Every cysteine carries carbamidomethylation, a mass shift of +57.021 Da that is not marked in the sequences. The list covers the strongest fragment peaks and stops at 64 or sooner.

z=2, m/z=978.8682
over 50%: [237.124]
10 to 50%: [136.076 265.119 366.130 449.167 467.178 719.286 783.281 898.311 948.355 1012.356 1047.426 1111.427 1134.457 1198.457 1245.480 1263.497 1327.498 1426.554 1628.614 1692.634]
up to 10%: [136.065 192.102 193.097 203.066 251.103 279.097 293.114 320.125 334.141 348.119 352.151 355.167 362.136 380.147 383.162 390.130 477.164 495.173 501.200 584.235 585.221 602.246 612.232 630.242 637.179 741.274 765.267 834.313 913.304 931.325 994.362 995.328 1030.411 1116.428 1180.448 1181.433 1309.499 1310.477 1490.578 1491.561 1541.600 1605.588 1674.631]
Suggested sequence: TYSDSSVECM(ox)HCDHGR
Match probability: 60%
Runners-up: none of these (40%)
Peaks accounted for:
ion	m/z
immonium Y	136.076
a_2	237.124
b_2	265.119
b_3-H2O	334.141
internal YSD-H2O	348.119
b_3	352.151
internal YSD	366.130
b_4-H2O	449.167
b_4	467.178
y_12-CH4SO	1426.554
y_13	1605.588
y_14-CH4SO	1628.614
y_14	1692.634

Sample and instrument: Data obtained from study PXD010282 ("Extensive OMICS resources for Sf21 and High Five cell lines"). The study covers Spodoptera frugiperda and Trichoplusia ni. The sample: strain: High Five; material: cells; extract: tryptic peptides, high pH reversed-phase prefractionated; method: MaxQuant Andromeda peak list, HCD FTMS. Proteins were digested with trypsin. Charge deconvolution was applied to those fragments whose charge was readable.